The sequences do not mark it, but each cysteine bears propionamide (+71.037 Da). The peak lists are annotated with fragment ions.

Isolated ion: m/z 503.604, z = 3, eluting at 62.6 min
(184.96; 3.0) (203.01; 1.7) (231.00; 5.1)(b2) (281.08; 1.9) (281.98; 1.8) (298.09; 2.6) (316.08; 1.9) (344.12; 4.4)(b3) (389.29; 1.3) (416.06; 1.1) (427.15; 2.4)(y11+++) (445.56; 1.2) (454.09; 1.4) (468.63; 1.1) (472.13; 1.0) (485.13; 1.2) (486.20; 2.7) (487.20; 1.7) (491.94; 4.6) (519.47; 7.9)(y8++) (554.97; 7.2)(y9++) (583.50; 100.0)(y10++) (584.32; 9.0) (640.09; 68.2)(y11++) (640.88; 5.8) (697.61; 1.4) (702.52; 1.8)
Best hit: DDIGAFLPEYLKK, confident, 99%
Modified residues: none
Chemical formula: C71H109N15O21
Cleavages seen: 4 of 12
Neutral mass: 1507.790 Da
Order taken from the database: F6-K13

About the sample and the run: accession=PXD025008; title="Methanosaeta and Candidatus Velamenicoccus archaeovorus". The sample: run type: fraction series; organism: Methanosaeta and Candidatus Velamenicoccus archaeovorus (enrichment culture); material: cells; medium: methanogenic medium with limonene as carbon source; extract: 10 000 S pellet (10kS cells); fraction: gel slice 02. enzyme=trypsin. Precursors were fragmented using CID; instrument: LTQ Orbitrap Velos. Expect fragment mass errors of up to 0.5 m/z.